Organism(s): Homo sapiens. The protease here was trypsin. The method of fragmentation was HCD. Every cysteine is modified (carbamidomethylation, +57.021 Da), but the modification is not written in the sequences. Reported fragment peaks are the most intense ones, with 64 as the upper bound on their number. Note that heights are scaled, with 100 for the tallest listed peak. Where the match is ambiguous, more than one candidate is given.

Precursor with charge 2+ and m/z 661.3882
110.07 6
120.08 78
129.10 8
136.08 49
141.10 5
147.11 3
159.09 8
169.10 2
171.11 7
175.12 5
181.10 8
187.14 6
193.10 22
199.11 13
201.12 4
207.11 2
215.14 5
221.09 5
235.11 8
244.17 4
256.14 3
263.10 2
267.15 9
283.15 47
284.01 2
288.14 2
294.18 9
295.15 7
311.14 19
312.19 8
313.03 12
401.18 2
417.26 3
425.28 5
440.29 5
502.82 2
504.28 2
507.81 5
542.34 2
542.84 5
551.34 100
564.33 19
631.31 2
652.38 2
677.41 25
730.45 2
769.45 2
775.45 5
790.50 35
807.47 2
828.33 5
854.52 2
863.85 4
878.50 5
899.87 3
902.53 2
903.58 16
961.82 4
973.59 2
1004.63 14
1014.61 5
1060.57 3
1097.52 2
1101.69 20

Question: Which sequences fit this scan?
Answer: GYPTLLLFRGGK
ID confidence: near certain, 99%
Competing matches: none found

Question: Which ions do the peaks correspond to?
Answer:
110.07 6 ?
120.08 78 immonium F
129.10 8 y1-H2O+
136.08 49 immonium Y
141.10 5 ?
147.11 3 y1+
159.09 8 ?
169.10 2 ?
171.11 7 int. PT-CO
175.12 5 ?
181.10 8 int. PT-H2O
187.14 6 int. TL-CO
193.10 22 a2+
199.11 13 int. PT
201.12 4 ?
207.11 2 ?
215.14 5 int. TL
221.09 5 b2+
235.11 8 ?
244.17 4 ?
256.14 3 ?
263.10 2 ?
267.15 9 ?
283.15 47 ?
284.01 2 ?
288.14 2 ?
294.18 9 int. PTL-H2O
295.15 7 ?
311.14 19 ?
312.19 8 int. PTL
313.03 12 ?
401.18 2 b4-H2O+
417.26 3 y4+
425.28 5 int. PTLL
440.29 5 ?
502.82 2 y9++
504.28 2 ?
507.81 5 ?
542.34 2 y10-H2O++
542.84 5 y10-NH3++
551.34 100 y10++
564.33 19 y5+
631.31 2 ?
652.38 2 parent-H2O++
677.41 25 y6+
730.45 2 ?
769.45 2 ?
775.45 5 ?
790.50 35 y7+
807.47 2 ?
828.33 5 ?
854.52 2 ?
863.85 4 ?
878.50 5 ?
899.87 3 ?
902.53 2 ?
903.58 16 y8+
961.82 4 ?
973.59 2 ?
1004.63 14 y9+
1014.61 5 ?
1060.57 3 ?
1097.52 2 ?
1101.69 20 y10+

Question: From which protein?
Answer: Thioredoxin domain-containing protein 5 (TXNDC5, Q8NBS9), residues 395 to 406.

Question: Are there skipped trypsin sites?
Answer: Yes, 1: after R9.

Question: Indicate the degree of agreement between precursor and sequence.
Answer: The computed m/z is 661.3850; the error is therefore +4.9 ppm.